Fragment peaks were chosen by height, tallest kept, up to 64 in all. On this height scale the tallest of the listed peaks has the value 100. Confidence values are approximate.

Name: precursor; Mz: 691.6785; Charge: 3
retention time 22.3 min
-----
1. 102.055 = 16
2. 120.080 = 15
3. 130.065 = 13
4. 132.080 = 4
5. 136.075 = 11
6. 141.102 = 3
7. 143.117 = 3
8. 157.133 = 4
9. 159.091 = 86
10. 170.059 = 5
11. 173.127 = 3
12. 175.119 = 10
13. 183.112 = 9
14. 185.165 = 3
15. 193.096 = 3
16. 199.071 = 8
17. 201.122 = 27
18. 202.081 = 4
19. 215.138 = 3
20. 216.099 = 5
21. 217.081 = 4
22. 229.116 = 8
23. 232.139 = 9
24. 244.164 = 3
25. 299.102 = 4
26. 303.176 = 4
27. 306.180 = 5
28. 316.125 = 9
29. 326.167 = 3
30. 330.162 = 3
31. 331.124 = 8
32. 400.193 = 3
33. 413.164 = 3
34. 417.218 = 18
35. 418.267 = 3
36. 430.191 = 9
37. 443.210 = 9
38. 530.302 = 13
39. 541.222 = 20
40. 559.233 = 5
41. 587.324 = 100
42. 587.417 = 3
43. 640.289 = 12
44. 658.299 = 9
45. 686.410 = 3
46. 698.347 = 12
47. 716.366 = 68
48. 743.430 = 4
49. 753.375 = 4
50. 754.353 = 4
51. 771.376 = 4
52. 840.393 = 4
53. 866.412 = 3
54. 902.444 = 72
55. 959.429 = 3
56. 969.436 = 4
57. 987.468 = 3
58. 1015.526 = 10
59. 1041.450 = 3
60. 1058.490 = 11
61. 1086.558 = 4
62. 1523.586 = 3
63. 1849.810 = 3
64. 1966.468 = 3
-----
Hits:
#1 EVSNEVLSEAIWEGLNAGR	confident
Modifications: none; Molecular formula: C89H141N25O32; Calculated monoisotopic mass: 2072.0174 Da; Precursor error: -1.8 ppm; Cleavages seen: 14 of 18; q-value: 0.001; Protein: Citrate synthase, mitochondrial (cs, Q553V1); Protein's organism: Dictyostelium discoideum; Residues the ladder does not order: E1-V2, S3-N4, L7-E9
Identified fragments: y1 = 175.119, y2 = 232.139, y3 = 303.176, y4 = 417.218, y5 = 530.302, y6 = 587.324, y7 = 716.366, y8 = 902.444, y9 = 1015.526, y10 = 1086.558, b2 = 229.116, b4 = 430.191, b5 = 559.233, b6 = 658.299, b10 = 1058.490, y4-17 = 400.193, y7-18 = 698.347, y8-17^2 = 443.210, b4-17 = 413.164, b5-18 = 541.222, b6-18 = 640.289, b7-18 = 753.375, b7-17 = 754.353, a1 = 102.055, a2 = 201.122, int(SE-18) = 199.071, int(SN) = 202.081, int(SE) = 217.081, int(WE) = 316.125, int(LSE) = 330.162, int(SNE) = 331.124, Imm-W = 159.091

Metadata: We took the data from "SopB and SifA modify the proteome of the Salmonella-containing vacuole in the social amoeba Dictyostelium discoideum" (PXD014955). Species listed for the study: Dictyostelium discoideum and Salmonella enterica subsp. enterica serovar Typhimurium str. 14028S. Sample details: fraction: gel slice 6. Enzymatic digestion was performed using trypsin. Instrument and fragmentation method: Q Exactive, HCD.